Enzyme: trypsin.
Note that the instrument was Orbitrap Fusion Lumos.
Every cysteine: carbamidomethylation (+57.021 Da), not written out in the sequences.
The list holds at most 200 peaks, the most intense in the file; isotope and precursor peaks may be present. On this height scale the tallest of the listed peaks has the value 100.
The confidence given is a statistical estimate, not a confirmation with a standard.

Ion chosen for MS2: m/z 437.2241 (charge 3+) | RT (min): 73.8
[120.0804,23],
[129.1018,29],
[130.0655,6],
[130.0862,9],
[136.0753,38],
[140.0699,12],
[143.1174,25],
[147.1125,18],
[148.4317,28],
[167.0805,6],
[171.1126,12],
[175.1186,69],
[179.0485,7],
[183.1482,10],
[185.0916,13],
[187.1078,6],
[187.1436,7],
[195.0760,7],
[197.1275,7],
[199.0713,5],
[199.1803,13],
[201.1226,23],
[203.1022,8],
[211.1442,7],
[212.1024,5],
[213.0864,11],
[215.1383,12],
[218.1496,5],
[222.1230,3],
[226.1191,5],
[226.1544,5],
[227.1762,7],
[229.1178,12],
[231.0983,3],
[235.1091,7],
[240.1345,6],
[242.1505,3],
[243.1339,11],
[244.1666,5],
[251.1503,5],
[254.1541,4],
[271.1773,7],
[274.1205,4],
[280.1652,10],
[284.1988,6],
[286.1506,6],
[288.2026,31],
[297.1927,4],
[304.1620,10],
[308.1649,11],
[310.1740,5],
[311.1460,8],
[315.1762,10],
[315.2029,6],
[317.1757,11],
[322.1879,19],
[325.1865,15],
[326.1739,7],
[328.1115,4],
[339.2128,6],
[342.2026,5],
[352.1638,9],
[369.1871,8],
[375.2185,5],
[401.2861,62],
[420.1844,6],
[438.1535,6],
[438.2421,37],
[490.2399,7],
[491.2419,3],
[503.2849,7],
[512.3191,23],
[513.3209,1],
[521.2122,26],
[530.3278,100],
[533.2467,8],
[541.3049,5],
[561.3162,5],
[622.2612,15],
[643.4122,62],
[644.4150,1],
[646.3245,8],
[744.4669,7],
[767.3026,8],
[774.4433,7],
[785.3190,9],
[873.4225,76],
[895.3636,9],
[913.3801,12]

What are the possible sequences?
GLLLGAYTGCER - very high

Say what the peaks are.
175.1186 y1; 304.1620 y2; 521.2122 y4; 622.2612 y5; 785.3190 y6; 913.3801 y8; 171.1126 b2; 284.1988 b3; 286.1506 y2-H2O; 895.3636 y8-H2O; 143.1174 a2; 242.1505 int LGA; 136.0753 immonium Y

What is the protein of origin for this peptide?
Uncharacterized protein (g.27274, A0A1B6FCZ9, Cuerna arida), residues 41 to 52.